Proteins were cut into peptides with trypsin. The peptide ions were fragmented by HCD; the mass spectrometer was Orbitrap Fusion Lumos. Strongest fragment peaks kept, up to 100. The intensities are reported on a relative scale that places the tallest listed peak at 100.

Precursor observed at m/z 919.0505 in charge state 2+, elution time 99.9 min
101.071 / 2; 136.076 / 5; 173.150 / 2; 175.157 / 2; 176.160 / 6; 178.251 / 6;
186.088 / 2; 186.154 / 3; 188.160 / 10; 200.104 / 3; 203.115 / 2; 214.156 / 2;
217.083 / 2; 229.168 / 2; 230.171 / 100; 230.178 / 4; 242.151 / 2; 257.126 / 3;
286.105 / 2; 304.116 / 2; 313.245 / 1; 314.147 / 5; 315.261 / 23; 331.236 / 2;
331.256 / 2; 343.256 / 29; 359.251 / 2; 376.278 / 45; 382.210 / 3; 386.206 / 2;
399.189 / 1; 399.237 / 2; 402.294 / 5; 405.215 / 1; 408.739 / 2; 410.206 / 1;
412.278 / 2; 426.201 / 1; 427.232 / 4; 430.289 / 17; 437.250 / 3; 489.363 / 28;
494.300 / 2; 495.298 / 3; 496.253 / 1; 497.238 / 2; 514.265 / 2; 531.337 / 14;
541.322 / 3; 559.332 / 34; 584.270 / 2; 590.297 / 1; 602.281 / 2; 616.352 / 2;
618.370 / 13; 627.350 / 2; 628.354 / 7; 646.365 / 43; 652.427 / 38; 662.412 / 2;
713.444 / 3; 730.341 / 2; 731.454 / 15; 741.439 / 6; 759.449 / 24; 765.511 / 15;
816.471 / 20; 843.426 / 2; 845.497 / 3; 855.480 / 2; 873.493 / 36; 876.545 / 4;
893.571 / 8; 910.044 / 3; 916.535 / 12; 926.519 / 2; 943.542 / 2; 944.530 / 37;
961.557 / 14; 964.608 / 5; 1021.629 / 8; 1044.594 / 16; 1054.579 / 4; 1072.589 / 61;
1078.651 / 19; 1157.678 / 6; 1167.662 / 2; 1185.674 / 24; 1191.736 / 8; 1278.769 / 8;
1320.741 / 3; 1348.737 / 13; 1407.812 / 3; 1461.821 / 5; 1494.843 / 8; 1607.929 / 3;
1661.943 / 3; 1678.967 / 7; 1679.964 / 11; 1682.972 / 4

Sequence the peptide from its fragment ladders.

For the precursor at m/z 919.0505 in charge state 2+, the neutral mass is 1836.086 Da.

y ladder, starting at 19.018 for water plus a proton, read from the C-terminus:
y1 376.278: +357.260 = K(+229.16)
y2 489.363: +113.085 = L/I
y3 652.427: +163.064 = Y
y4 765.511: +113.084 = L/I
y5 893.571: +128.060 = Q
y6 964.608: +71.037 = A
y7 1021.629: +57.021 = G
y8 1078.651: +57.022 = G
y9 1191.736: +113.085 = L/I
y10 1278.769: +87.033 = S
y11 1407.812: +129.043 = E
y12 1494.843: +87.031 = S
Spacing between the final y ion and MH+: 342.25 = L/I with the terminal +229.16

Reading from the N-terminal end, the b series starts at a proton (1.007):
b1 343.256: +342.249 = L/I with the terminal +229.16
b2 430.289: +87.033 = S
b3 559.332: +129.043 = E
b4 646.365: +87.033 = S
b5 759.449: +113.084 = L/I
b6 816.471: +57.022 = G
b7 873.493: +57.022 = G
b8 944.530: +71.037 = A
b9 1072.589: +128.059 = Q
b10 1185.674: +113.085 = L/I
b11 1348.737: +163.063 = Y
b12 1461.821: +113.084 = L/I
Difference between MH+ less water and the last b ion: 357.26 = K(+229.16)

The spectrum is assigned to (tmt)-LSESLGGAQIYLK(tmt), calculated mass 1836.076 Da. These steps cannot tell L from I.

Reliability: 99%
Marked peaks: {"376.278": "y1", "489.363": "y2", "652.427": "y3", "765.511": "y4", "893.571": "y5", "964.608": "y6", "1021.629": "y7", "1078.651": "y8", "1191.736": "y9", "1278.769": "y10", "1407.812": "y11", "1494.843": "y12", "343.256": "b1", "430.289": "b2", "559.332": "b3", "646.365": "b4", "759.449": "b5", "816.471": "b6", "873.493": "b7", "944.530": "b8", "1072.589": "b9", "1185.674": "b10", "1348.737": "b11", "1461.821": "b12", "359.251": "y1-NH3", "876.545": "y5-NH3", "412.278": "b2-H2O", "541.322": "b3-H2O", "628.354": "b4-H2O", "741.439": "b5-H2O", "855.480": "b7-H2O", "926.519": "b8-H2O", "1054.579": "b9-H2O", "1167.662": "b10-H2O", "315.261": "a1", "402.294": "a2", "531.337": "a3", "618.370": "a4", "731.454": "a5", "845.497": "a7", "916.535": "a8", "1044.594": "a9", "1157.678": "a10", "1320.741": "a11", "910.044": "p-H2O++", "186.088": "int GGA", "200.104": "int AQ", "214.156": "int QI-CO", "217.083": "int SE", "242.151": "int QI", "257.126": "int GAQ", "286.105": "int SES-H2O", "304.116": "int SES", "314.147": "int GGAQ", "405.215": "int QIY", "101.071": "Q immonium", "136.076": "Y immonium", "230.171": "whole tag"}